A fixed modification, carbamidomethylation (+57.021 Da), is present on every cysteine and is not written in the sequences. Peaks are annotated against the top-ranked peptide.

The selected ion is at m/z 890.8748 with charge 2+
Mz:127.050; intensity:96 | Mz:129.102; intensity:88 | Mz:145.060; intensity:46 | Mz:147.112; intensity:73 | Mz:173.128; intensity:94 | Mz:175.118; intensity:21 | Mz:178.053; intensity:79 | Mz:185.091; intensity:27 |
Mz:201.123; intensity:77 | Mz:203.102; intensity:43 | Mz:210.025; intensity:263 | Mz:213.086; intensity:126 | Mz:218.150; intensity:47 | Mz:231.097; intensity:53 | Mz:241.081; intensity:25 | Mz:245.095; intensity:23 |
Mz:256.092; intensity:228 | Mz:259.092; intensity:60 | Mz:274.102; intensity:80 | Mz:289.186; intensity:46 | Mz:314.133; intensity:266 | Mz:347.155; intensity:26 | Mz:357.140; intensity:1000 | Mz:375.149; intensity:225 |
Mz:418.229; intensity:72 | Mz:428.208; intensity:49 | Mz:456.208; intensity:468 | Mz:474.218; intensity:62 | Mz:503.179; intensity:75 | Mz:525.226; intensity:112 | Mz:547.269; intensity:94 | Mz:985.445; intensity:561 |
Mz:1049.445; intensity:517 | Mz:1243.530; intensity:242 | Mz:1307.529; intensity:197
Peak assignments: y1 (147.112) | y2 (218.150) | y3 (289.186) | y4 (418.229) | y5 (547.269) | y9 (1049.445) | y9^2+ (525.226) | y11 (1307.529) | b1 (145.060) | b2 (274.102) | b3 (375.149) | b4 (474.218) | y1-H2O (129.102) | y2-NH3 (201.123) | y9-CH4SO (985.445) | y11-CH4SO (1243.530) | b2-H2O (256.092) | b3-H2O (357.140) | b4-H2O (456.208) | a3 (347.155) | internal-ET-CO (203.102) | internal-ET-H2O (213.086) | internal-ET (231.097) | internal-EE-H2O (241.081) | internal-PM[Oxidation] (245.095) | internal-EE (259.092) | internal-EEPM[Oxidation] (503.179)
Rank 1: [Carbamyl]-TETVEEPM[Oxidation]EEEEAAK
Certainty: 70%
Also possible: [Carbamyl]-TETVEEP[Oxidation]MEEEEAAK, 20%
Neutral mass: 1779.735 Da

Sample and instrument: Sample origin: Homo sapiens. ECM-focused proteomics of decellularized human triple-negative breast cancer tissue, including matched adjacent tissue. Cleaved with trypsin. Tandem mass spectra were obtained on Q Exactive.